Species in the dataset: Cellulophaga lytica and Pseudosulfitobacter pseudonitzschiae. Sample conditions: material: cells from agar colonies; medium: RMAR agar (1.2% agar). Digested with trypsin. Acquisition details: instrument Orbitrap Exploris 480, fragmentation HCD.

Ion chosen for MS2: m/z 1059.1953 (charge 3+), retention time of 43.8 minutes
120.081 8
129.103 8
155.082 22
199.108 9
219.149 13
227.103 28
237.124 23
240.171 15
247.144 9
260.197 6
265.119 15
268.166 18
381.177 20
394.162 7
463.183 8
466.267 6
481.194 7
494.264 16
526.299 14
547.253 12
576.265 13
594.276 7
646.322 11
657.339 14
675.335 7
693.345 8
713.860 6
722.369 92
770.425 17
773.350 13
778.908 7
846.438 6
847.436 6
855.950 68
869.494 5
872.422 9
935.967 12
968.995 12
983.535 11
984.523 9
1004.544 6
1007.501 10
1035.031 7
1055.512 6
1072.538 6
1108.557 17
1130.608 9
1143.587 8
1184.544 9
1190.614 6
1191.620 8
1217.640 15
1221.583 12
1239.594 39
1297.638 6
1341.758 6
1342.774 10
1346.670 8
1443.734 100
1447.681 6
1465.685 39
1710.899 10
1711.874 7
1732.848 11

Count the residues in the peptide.
It contains 28 residues.

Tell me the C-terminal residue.
Lysine, K.

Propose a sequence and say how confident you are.
TYESIVKGETMPEPGLPESFNVLMHELK
Posterior probability: 99%

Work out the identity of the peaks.
120.081 -> immonium F; 129.103 -> y1-H2O; 155.082 -> int PG; 199.108 -> int PE-CO; 227.103 -> int PE; 237.124 -> a2; 260.197 -> y2; 265.119 -> b2; 268.166 -> int PGL; 381.177 -> int PEPG; 394.162 -> b3; 463.183 -> b4-H2O; 481.194 -> b4; 494.264 -> int PEPGL; 526.299 -> y4; 576.265 -> b5-H2O; 594.276 -> b5; 657.339 -> y5; 675.335 -> b6-H2O; 693.345 -> b6; 713.860 -> y12-NH3++; 722.369 -> y12++; 770.425 -> y6; 778.908 -> y13++; 847.436 -> y15-NH3++; 855.950 -> y15++; 869.494 -> y7; 968.995 -> y17++; 983.535 -> y8; 1007.501 -> b9; 1108.557 -> b10; 1130.608 -> y9; 1217.640 -> y10; 1221.583 -> b11-H2O; 1239.594 -> b11; 1346.670 -> y11; 1443.734 -> y12; 1447.681 -> b13-H2O; 1465.685 -> b13; 1710.899 -> y15; 1732.848 -> b16

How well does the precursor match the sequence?
Theory gives m/z 1059.1945; the error is then +0.7 ppm.

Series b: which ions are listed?
b2, b3, b4, b5, b6, b9, b10, b11, b13 and b16.

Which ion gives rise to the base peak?
mz=1443.734; ion=y12; description=the last 12 residues (PESFNVLMHELK), charge 1+